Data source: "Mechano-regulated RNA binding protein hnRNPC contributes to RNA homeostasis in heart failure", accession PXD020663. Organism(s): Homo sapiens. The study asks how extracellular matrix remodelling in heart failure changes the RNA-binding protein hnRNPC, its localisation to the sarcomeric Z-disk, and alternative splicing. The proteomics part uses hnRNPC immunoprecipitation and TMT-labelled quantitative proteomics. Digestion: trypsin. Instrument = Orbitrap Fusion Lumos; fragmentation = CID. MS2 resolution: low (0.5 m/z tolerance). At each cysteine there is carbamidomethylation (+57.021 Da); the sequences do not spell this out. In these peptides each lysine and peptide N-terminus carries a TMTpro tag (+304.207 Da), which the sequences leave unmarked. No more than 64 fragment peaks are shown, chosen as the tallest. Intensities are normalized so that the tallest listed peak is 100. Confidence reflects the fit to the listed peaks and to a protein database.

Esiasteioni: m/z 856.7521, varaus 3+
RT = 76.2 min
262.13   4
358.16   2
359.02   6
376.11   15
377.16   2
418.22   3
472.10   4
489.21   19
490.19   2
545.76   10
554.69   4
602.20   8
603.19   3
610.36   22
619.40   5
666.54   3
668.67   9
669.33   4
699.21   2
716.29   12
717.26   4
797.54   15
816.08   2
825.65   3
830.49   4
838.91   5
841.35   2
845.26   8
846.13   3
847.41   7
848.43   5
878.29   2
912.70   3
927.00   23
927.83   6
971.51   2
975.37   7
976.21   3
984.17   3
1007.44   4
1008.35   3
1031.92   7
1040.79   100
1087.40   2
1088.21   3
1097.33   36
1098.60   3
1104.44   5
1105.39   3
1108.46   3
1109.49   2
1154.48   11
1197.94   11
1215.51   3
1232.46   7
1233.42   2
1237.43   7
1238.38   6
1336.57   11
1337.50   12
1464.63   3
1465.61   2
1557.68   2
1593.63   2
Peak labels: 262.13 [y2], 359.02 [y3-NH3], 376.11 [y3], 377.16 [y3 13C], 418.22 [b1], 489.21 [y4], 490.19 [y4 13C], 602.20 [y5], 603.19 [y5 13C], 610.36 [b8-H2O++], 668.67 [b9++], 716.29 [y6], 717.26 [y6 13C], 797.54 [b11++], 847.41 [y7], 878.29 [b5], 927.00 [b13++], 975.37 [y8], 976.21 [y8 13C], 1007.44 [b6], 1008.35 [b6 13C], 1040.79 [b15++], 1087.40 [y9-NH3], 1097.33 [b16++], 1104.44 [y9], 1105.39 [y9 13C], 1108.46 [b7], 1154.48 [b17++], 1197.94 [b18++], 1215.51 [y10-NH3], 1232.46 [y10], 1233.42 [y10 13C], 1237.43 [b8], 1238.38 [b8 13C], 1336.57 [b9], 1464.63 [b10], 1465.61 [b10 13C], 1593.63 [b11]
What it could be:
* LSEDEETEVQEQMNLLNSR (confidence 99%)
PTMs: only the fixed ones
Explained intensity: 78%
Backbone bonds with an ion: 15 of 18
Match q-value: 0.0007
From protein: Dystrophin (DMD, P11532)
Protein positions: 412-430
Order not fixed by the main ion series: S2-E5